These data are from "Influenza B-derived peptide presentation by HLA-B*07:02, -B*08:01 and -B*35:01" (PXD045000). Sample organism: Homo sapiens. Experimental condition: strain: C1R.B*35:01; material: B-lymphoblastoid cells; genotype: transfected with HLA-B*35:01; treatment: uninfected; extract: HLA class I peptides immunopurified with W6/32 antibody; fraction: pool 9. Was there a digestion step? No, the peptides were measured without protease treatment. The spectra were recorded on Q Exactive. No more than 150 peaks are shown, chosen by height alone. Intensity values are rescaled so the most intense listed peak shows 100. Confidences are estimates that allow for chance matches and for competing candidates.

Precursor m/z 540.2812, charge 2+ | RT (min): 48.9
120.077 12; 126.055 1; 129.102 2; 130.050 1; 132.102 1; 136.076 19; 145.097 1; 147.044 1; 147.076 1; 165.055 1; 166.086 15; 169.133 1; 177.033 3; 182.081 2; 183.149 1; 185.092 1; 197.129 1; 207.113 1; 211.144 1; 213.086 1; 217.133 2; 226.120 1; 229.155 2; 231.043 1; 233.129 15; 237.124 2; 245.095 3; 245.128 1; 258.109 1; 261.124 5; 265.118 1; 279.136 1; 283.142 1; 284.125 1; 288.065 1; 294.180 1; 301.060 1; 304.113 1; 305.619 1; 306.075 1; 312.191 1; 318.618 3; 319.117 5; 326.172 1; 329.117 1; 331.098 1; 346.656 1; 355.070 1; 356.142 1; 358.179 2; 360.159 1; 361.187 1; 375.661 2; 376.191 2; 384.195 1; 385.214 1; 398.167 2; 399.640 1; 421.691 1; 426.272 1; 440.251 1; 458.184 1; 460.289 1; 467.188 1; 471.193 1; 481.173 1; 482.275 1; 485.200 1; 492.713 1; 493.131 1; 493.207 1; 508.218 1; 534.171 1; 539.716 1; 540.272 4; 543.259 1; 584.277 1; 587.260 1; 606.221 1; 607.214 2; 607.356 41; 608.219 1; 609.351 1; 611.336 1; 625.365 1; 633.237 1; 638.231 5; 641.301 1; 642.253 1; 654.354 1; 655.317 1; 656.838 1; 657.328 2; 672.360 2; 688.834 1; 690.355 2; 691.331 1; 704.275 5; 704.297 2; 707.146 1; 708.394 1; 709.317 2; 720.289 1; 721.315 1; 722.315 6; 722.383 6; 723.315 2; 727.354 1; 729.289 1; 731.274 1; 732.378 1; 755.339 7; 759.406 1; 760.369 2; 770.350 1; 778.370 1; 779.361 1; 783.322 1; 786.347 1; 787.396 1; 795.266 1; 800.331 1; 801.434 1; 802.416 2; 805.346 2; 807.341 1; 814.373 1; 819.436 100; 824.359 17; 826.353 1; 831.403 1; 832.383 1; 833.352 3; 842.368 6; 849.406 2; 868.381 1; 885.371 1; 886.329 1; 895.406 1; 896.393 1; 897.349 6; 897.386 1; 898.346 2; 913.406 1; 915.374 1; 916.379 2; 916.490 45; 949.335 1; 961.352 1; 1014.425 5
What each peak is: 166.086 y1 +F, 607.356 y5, 722.383 y6 +D, 819.436 y7 +P, 916.490 y8 +P, 261.124 b2 +YP, 358.179 b3 +P, 802.416 y7-NH3, 233.129 a2, 185.092 int PD-CO, 213.086 int PD, 326.172 int PDI, 482.275 int PDIR, 654.354 int PDIRAT, 136.076 imm Y
Leading candidate: YPPDIRATF (very likely, 90%); or YPPPAVPPGGQ (long shot, 5%)
The fragments do not clearly separate these candidates.
Mods: none; Elemental formula: C51H74N12O14; Mass error: +2.9 ppm; Share of listed intensity explained: 54%; Measured neutral mass: 1078.548 Da
Likely also present: LPM[+15.9949]PEGNSAF, 2+, precursor 539.75. Ions: 211.144 b2, 237.124 y2, 584.277 b5, 641.301 b6, 721.315 y7, 755.339 b7, 842.368 b8, 913.406 b9